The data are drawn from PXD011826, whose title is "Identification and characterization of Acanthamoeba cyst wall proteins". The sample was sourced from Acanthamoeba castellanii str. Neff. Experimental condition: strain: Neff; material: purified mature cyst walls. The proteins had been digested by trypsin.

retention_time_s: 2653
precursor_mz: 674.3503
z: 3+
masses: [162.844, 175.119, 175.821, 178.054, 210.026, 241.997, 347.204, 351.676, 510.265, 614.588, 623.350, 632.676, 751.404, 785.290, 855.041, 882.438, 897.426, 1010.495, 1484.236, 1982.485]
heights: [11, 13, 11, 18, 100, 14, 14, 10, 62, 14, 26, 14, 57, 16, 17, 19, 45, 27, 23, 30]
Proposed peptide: TPINQLDDLIM(+15.99)QLYATR
Posterior probability: 0.90
Modified residues: oxidation on M11
Formula: C88H145N23O29S
Mass error: -0.4 ppm
Intensity explained: 40%
Bond coverage: 6 of 16
From protein: Chorismate mutase subfamily protein (ACA1_188360, L8GTG4)
Measured neutral mass: 2020.029 Da
Order not fixed by the main ion series: T1-D8, L9-M11, A15-T16
Assignments: 510.265: y4; 751.404: y6; 897.426: b8; 623.350: y5; 347.204: y3; 175.119: y1